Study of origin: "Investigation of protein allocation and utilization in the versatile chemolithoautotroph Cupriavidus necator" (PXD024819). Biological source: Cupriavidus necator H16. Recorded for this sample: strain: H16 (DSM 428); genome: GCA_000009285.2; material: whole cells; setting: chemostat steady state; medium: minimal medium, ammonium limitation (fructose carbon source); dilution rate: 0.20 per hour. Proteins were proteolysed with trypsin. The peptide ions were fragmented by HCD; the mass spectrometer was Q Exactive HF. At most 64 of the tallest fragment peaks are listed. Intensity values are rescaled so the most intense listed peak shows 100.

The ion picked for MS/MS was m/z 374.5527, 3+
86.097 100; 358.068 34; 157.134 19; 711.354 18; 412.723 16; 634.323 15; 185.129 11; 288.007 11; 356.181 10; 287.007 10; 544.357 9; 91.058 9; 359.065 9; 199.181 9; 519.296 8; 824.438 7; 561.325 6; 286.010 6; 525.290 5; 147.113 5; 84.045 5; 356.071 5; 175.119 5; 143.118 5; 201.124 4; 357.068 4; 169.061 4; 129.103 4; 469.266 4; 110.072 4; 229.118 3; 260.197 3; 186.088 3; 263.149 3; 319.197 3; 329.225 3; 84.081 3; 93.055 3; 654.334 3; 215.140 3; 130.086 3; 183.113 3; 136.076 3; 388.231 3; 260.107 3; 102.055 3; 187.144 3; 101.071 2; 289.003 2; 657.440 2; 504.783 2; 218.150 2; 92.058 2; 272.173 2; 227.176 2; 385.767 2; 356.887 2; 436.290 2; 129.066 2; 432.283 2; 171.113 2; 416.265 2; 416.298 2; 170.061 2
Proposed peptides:
  LALLGEHNVR - high, 99%
Modifications: none; Monoisotopic mass: 1120.6353 Da; Bonds covered: 8 of 9; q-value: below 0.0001; Neutral mass: 1120.636 Da; Stretches of unproven order: N8-V9
Annotated peaks: 84.05: Imm-E-H2O, 86.10: Imm-L/I, 102.06: Imm-E, 110.07: Imm-H, 143.12: LG-CO internal, 157.13: a2, 171.11: LG internal, 175.12: y1, 185.13: b2, 199.18: LL-CO internal, 227.18: LL internal, 263.15: y4++, 356.18: y6++, 388.23: y3, 412.72: y7++, 469.27: y8++, 504.78: y9++, 525.29: y4, 561.33: p++, 654.33: y5, 711.35: y6, 824.44: y7